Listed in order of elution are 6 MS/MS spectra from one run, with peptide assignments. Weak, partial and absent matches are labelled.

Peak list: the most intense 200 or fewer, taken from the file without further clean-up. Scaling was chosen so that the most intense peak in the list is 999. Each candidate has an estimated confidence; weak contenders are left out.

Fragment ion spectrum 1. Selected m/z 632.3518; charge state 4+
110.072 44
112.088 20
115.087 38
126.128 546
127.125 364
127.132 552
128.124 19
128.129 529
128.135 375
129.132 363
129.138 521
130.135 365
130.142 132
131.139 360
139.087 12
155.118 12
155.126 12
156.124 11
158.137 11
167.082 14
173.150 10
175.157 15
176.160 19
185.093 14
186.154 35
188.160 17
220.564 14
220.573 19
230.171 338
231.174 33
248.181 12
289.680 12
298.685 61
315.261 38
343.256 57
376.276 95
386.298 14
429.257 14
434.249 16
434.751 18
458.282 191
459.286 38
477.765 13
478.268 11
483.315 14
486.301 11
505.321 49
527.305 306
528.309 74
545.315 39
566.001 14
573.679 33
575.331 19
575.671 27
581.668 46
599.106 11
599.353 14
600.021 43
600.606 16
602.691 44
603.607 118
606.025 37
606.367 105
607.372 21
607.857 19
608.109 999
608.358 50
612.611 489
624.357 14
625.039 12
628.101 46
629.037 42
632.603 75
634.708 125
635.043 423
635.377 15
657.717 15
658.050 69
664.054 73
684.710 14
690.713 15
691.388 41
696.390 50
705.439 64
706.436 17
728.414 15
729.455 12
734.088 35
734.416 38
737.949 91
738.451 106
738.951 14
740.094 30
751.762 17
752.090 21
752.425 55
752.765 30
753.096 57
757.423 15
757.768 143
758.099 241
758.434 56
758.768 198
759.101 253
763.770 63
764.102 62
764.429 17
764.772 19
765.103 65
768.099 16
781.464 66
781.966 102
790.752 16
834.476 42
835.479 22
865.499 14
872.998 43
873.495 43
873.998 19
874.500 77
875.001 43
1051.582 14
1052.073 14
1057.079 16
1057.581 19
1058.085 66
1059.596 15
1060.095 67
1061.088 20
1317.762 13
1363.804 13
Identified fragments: 112.088 R-NH3 immonium, 126.128 reporter, 127.125 reporter, 127.132 reporter, 128.124 reporter, 128.129 reporter, 128.135 reporter, 129.132 reporter, 129.138 reporter, 130.135 reporter, 130.142 reporter, 131.139 reporter, 230.171 tag ion, 231.174 tag ion M+1, 315.261 a1+, 343.256 b1+, 376.276 y1+, 434.249 b6-H3PO4++, 434.751 b6-H3PO4++ M+1, 458.282 b2+, 459.286 b2+ M+1, 477.765 b7-H3PO4++, 478.268 b7-H3PO4++ M+1, 505.321 y2+, 527.305 b3-H3PO4+, 528.309 b3-H3PO4+ M+1, 606.367 y3+, 607.372 y3+ M+1, 607.857 parent-H3PO4++++, 624.357 b4-H3PO4+, 628.101 parent-NH3++++, 634.708 y13+++, 705.439 y4+, 706.436 y4+ M+1, 737.949 y9++, 738.451 y9++ M+1, 738.951 y9++ M+2, 781.464 y10++, 781.966 y10++ M+1, 834.476 y5+, 835.479 y5+ M+1, 1051.582 b8-H3PO4+
Shortlist:
- [+229.1629]-LDS[+79.9663]PSRSPSK[+229.1629]VEVTEK[+229.1629]	65%
- [+229.1629]-LDSPS[+79.9663]RSPSK[+229.1629]VEVTEK[+229.1629]	30%
The fragments leave the site open.
Protein: Phospholipid transfer protein C2CD2L (C2cd2l, Q80X80)

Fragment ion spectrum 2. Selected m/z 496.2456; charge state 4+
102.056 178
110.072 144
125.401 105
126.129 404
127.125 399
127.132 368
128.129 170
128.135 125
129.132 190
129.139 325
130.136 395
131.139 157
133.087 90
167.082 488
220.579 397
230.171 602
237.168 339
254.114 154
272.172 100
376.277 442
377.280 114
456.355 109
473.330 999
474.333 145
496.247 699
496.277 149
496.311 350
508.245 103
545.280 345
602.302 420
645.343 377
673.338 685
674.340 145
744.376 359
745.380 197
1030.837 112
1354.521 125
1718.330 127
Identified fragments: 102.056 E immonium, 126.129 reporter, 127.125 reporter, 127.132 reporter, 128.129 reporter, 128.135 reporter, 129.132 reporter, 129.139 reporter, 130.136 reporter, 131.139 reporter, 230.171 tag ion, 237.168 y2++, 376.277 y1+, 377.280 y1+ M+1, 473.330 y2+, 474.333 y2+ M+1, 496.247 parent++++, 545.280 b3+, 602.302 b4+, 645.343 a5+, 673.338 b5+, 674.340 b5+ M+1, 744.376 b6+, 745.380 b6+ M+1
Shortlist:
- [+229.1629]-AEDGAAPS[+79.9663]PSSETPK[+229.1629]	45%
- [+229.1629]-AEDGAAPSPSSET[+79.9663]PK[+229.1629]	25%
- [+229.1629]-AEDGAAPSPS[+79.9663]SETPK[+229.1629]	10%
- [+229.1629]-AEDGAAPSPSS[+79.9663]ETPK[+229.1629]	10%
The fragments leave the site open.
Protein: Myristoylated alanine-rich C-kinase substrate (Marcks, P26645)

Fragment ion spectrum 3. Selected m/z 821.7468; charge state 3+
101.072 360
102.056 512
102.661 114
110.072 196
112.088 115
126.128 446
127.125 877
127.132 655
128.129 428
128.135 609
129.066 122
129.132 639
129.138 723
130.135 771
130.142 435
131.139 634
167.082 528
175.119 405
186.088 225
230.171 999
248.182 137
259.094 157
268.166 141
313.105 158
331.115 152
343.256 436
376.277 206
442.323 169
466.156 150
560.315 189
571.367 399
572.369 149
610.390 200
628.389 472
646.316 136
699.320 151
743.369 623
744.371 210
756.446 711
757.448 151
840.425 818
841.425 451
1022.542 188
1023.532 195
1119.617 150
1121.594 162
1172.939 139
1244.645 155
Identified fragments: 101.072 Q immonium, 102.056 E immonium, 112.088 R-NH3 immonium, 126.128 reporter, 127.125 reporter, 127.132 reporter, 128.129 reporter, 128.135 reporter, 129.132 reporter, 129.138 reporter, 130.135 reporter, 130.142 reporter, 131.139 reporter, 175.119 y1+, 186.088 internal GQ, 230.171 tag ion, 259.094 internal EE, 343.256 b1+, 442.323 b2+, 571.367 b3+, 572.369 b3+ M+1, 628.389 b4+, 646.316 y5+, 743.369 y6+, 744.371 y6+ M+1, 756.446 b5+, 757.448 b5+ M+1, 840.425 y7+, 841.425 y7+ M+1, 1121.594 y10-H3PO4+, 1244.645 b10+
Shortlist:
- [+229.1629]-IVEGQGQSSEVIS[+79.9663]PPEEVNR	90%
Backbone bonds with an ion: 10 of 19
Protein: Kinesin-like protein KIF1B (Kif1b, Q60575)

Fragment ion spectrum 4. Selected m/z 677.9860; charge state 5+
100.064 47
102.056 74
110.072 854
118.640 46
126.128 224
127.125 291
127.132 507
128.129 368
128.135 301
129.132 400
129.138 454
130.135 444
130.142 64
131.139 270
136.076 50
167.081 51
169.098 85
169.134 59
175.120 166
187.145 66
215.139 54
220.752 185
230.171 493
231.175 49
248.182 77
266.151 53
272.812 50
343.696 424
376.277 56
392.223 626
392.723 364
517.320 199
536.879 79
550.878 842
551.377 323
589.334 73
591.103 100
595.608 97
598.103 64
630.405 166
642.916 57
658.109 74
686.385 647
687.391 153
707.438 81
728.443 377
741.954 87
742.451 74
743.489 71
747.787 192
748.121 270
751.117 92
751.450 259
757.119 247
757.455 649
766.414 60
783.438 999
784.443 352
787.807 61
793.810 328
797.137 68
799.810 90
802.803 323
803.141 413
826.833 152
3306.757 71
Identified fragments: 102.056 E immonium, 110.072 H immonium, 126.128 reporter, 127.125 reporter, 127.132 reporter, 128.129 reporter, 128.135 reporter, 129.132 reporter, 129.138 reporter, 130.135 reporter, 130.142 reporter, 131.139 reporter, 169.098 internal PA, 175.120 y1+, 187.145 internal TI-CO, 215.139 internal TI, 230.171 tag ion, 231.175 tag ion M+1, 266.151 internal PPA, 343.696 y6++, 392.223 y7++, 392.723 y7++ M+1, 517.320 b3+, 550.878 b6++, 551.377 b6++ M+1, 589.334 y5+, 630.405 b4+, 642.916 b8++, 686.385 y6+, 687.391 y6+ M+1, 707.438 b9++, 741.954 b10-H3PO4++, 742.451 b10-H3PO4++ M+1, 743.489 b5+, 766.414 y7-NH3+, 783.438 y7+, 784.443 y7+ M+1
Shortlist:
- [+229.1629]-SSILIK[+229.1629]PSES[+79.9663]VEK[+229.1629]NSHVPPAETIR	65%
- [+229.1629]-SSILIK[+229.1629]PSESVEK[+229.1629]NS[+79.9663]HVPPAETIR	15%
- [+229.1629]-SSILIK[+229.1629]PS[+79.9663]ESVEK[+229.1629]NSHVPPAETIR	10%
The fragments leave the site open.

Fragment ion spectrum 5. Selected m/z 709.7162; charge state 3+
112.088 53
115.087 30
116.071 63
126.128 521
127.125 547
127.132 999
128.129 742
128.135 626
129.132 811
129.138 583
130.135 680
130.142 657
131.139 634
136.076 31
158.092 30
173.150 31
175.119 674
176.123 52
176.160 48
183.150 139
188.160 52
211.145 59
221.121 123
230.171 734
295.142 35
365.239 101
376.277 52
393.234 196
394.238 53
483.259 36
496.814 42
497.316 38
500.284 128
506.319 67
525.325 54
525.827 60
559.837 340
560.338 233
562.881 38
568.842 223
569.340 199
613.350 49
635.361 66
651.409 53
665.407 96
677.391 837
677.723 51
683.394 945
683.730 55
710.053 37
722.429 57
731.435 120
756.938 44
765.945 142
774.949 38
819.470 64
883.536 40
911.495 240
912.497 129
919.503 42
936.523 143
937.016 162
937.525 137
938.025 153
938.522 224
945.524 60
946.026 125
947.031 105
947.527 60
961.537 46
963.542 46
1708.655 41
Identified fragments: 112.088 R-NH3 immonium, 126.128 reporter, 127.125 reporter, 127.132 reporter, 128.129 reporter, 128.135 reporter, 129.132 reporter, 129.138 reporter, 130.135 reporter, 130.142 reporter, 131.139 reporter, 136.076 Y immonium, 158.092 y1-NH3+, 175.119 y1+, 176.123 y1+ M+1, 230.171 tag ion, 365.239 a1+, 393.234 b1+, 394.238 b1+ M+1, 483.259 y4-NH3+, 496.814 b4++, 497.316 b4++ M+1, 500.284 y4+, 506.319 b2+, 525.325 b5++, 525.827 b5++ M+1, 559.837 b6-H3PO4++, 560.338 b6-H3PO4++ M+1, 635.361 b3+, 911.495 y8+, 912.497 y8+ M+1, 919.503 b12++
Shortlist:
- [+229.1629]-YIEK[+229.1629]GS[+79.9663]PLNSPLDR	95%
Backbone bonds with an ion: 9 of 13
Protein: Protein phosphatase 1 regulatory subunit 29 (Elfn2, Q68FM6)

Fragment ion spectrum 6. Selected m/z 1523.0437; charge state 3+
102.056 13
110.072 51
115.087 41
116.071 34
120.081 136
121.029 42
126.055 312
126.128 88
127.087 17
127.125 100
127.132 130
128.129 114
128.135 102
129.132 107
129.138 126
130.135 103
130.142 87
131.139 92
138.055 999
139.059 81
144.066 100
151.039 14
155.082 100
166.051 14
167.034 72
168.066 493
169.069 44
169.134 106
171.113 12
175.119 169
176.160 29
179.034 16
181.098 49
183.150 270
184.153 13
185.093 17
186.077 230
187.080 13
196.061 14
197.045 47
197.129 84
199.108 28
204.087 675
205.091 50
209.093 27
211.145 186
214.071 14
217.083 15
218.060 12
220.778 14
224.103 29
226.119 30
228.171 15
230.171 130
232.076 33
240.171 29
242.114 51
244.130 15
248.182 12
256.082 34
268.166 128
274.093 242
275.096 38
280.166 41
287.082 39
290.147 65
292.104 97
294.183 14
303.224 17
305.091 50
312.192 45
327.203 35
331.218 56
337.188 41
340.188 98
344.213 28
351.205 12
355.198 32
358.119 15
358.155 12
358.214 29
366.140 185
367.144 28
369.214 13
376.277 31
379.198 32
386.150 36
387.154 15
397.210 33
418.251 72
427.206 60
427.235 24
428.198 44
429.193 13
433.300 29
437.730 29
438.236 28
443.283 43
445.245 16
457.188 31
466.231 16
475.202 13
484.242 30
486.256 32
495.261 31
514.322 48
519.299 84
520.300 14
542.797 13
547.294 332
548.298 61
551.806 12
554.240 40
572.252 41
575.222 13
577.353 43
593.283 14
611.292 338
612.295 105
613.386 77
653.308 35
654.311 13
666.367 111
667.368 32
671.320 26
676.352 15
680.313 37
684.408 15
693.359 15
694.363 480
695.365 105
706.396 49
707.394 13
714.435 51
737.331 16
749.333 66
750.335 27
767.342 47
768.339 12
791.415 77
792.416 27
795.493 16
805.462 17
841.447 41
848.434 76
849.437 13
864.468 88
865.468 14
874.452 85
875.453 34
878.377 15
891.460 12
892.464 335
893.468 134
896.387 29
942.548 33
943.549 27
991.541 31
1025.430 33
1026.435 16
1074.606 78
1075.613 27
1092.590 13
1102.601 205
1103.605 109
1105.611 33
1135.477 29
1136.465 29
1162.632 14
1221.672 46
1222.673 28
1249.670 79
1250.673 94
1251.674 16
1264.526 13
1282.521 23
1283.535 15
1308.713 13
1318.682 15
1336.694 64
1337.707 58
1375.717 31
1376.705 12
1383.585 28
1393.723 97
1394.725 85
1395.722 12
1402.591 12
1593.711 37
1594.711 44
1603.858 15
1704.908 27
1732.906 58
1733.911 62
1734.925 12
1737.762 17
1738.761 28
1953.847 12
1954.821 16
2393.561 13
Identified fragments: 102.056 E immonium, 110.072 H immonium, 120.081 F immonium, 126.128 reporter, 127.125 reporter, 127.132 reporter, 128.129 reporter, 128.135 reporter, 129.132 reporter, 129.138 reporter, 130.135 reporter, 130.142 reporter, 131.139 reporter, 175.119 y1+, 224.103 internal SGP-H2O, 226.119 internal GSV-H2O, 230.171 tag ion, 242.114 internal SGP, 244.130 internal GSV, 268.166 internal GPL, 287.082 internal C[+57.0215]GS-H2O, 290.147 y2+, 294.183 internal TPL-H2O, 303.224 a1+, 305.091 internal C[+57.0215]GS, 312.192 internal TPL, 331.218 b1+, 340.188 internal PLE, 355.198 internal SGPL, 358.214 internal PLF, 387.154 internal EQE, 397.210 internal GPLE, 418.251 b2+, 427.206 y3+, 428.198 internal PVAC[+57.0215], 445.245 internal PLFS, 519.299 a3+, 520.300 a3+ M+1, 547.294 b3+, 548.298 b3+ M+1, 572.252 internal PVAC[+57.0215]GS, 593.283 y5-H2O+, 611.292 y5+, 612.295 y5+ M+1, 666.367 a4+, 667.368 a4+ M+1, 676.352 b4-H2O+, 680.313 y6-H3PO4+, 694.363 b4+, 695.365 b4+ M+1, 767.342 y7-H3PO4+, 768.339 y7-H3PO4+ M+1, 791.415 b5+, 792.416 b5+ M+1, 864.468 a6+, 865.468 a6+ M+1, 874.452 b6-H2O+, 875.453 b6-H2O+ M+1, 892.464 b6+, 893.468 b6+ M+1, 896.387 y8-H3PO4+, 1025.430 y9-H3PO4+, 1026.435 y9-H3PO4+ M+1, 1074.606 a8+, 1075.613 a8+ M+1, 1102.601 b8+, 1103.605 b8+ M+1, 1221.672 a9+, 1222.673 a9+ M+1, 1249.670 b9+, 1250.673 b9+ M+1, 1251.674 b9+ M+2, 1308.713 a10+, 1318.682 b10-H2O+, 1336.694 b10+, 1337.707 b10+ M+1, 1375.717 b11-H2O+, 1383.585 y12-H3PO4+, 1393.723 b11+, 1394.725 b11+ M+1, 1395.722 b11+ M+2, 1593.711 y14-H3PO4+, 1594.711 y14-H3PO4+ M+1, 1603.858 b13+, 1704.908 a14+, 1732.906 b14+, 1733.911 b14+ M+1, 1734.925 b14+ M+2, 1737.762 y16-H3PO4+, 1738.761 y16-H3PO4+ M+1, 1953.847 y18-H3PO4+
Shortlist:
- [+229.1629]-TSEFPTPLFSGPLEPVAC[+57.0215]GSVISEGSPLTEQEESS[+79.9663]PSHDR	95%
Backbone bonds with an ion: 16 of 39
Protein: SRSF protein kinase 2 (Srpk2, O54781)

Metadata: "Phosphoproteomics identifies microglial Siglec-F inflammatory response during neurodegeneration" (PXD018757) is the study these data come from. Biological source: Mus musculus. Recorded for this sample: method: TMT labelled, phosphopeptide enrichment, LC-MS/MS. Enzyme: trypsin. The fragmentation method was HCD.